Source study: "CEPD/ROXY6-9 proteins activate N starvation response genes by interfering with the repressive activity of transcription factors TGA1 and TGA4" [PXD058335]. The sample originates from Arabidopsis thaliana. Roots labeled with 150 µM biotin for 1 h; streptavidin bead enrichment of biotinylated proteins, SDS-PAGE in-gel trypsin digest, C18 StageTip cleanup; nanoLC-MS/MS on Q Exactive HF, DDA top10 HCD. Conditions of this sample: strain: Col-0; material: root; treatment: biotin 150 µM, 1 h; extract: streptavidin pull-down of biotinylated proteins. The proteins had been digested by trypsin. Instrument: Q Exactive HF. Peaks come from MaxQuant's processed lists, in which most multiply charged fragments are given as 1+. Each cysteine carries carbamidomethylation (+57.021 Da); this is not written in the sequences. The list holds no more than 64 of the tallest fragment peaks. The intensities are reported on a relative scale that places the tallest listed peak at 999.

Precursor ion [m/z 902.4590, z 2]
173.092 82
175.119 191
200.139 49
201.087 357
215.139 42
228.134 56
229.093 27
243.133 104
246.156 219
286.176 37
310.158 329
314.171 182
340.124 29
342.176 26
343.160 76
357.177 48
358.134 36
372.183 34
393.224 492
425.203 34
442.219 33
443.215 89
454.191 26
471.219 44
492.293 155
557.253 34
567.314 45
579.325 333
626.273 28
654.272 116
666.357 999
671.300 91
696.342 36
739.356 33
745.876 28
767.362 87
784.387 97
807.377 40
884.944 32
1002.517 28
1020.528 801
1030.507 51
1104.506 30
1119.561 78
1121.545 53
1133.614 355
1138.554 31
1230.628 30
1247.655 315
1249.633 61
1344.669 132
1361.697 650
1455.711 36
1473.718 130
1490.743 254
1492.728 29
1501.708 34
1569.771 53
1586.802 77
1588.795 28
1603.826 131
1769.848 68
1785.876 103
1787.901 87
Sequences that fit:
- AEIENNLK[+226.0776]SSVFAR 90%
Modified residues: biotinylation on K8 | Elemental formula: C78H126N22O25S | Calculated monoisotopic mass: 1802.8985 Da | Mass error: +2.7 ppm | Explained intensity: 84% | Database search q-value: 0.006
Fragment matches: 175.119 -> y(1), 246.156 -> y(2), 393.224 -> y(3), 492.293 -> y(4), 579.325 -> y(5), 666.357 -> y(6), 1020.528 -> y(7), 1133.614 -> y(8), 567.314 -> y(8)²⁺, 1247.655 -> y(9), 1361.697 -> y(10), 1490.743 -> y(11), 745.876 -> y(11)²⁺, 1603.826 -> y(12), 201.087 -> b(2), 314.171 -> b(3), 443.215 -> b(4), 557.253 -> b(5), 671.300 -> b(6), 784.387 -> b(7), 1138.554 -> b(8), 1002.517 -> y(7)-H2O, 1230.628 -> y(9)-NH3, 1344.669 -> y(10)-NH3, 1473.718 -> y(11)-NH3, 1586.802 -> y(12)-NH3, 425.203 -> b(4)-H2O, 654.272 -> b(6)-NH3, 767.362 -> b(7)-NH3, 173.092 -> a(2), 286.176 -> a(3), 200.139 -> int NL-CO, 215.139 -> int EI-CO, 228.134 -> int NL, 229.093 -> int NN, 243.133 -> int EI, 340.124 -> int ENN-H2O, 342.176 -> int NNL, 357.177 -> int IEN, 358.134 -> int ENN, 471.219 -> int IENN